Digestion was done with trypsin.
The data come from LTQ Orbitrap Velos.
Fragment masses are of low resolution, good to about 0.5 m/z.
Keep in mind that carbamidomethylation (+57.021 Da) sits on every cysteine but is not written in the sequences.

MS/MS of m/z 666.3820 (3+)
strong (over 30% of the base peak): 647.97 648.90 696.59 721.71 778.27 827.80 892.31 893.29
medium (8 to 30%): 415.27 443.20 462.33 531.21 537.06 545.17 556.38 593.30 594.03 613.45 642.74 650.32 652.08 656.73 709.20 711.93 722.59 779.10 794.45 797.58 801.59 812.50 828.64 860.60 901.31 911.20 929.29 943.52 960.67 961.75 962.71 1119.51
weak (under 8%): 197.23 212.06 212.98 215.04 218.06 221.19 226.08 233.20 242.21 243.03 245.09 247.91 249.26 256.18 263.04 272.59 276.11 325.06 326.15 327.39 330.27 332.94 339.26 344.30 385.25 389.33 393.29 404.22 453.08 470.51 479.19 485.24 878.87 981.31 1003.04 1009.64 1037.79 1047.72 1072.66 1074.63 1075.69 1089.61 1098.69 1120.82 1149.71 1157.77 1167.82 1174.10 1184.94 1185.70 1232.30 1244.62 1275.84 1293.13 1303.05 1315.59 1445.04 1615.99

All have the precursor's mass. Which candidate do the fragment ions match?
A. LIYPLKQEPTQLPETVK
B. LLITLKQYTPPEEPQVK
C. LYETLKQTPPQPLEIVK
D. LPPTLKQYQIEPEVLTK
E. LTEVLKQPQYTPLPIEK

(E)

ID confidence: 0.99
Ion assignments:
y15(2+): 892.31
y13(2+): 778.27
y12(2+): 721.71
y14(2+): 827.80
y6: 696.59
y10(2+): 593.30
b7: 812.50
y7: 797.58
y9(2+): 545.17
b5: 556.38
b7-H2O: 794.45
y8: 960.67
a4: 415.27
y8-NH3: 943.52
b4: 443.20
y8+i: 961.75
b3: 344.30
b3-H2O: 326.15
y3: 389.33
b2: 215.04
y2: 276.11
b9: 1037.79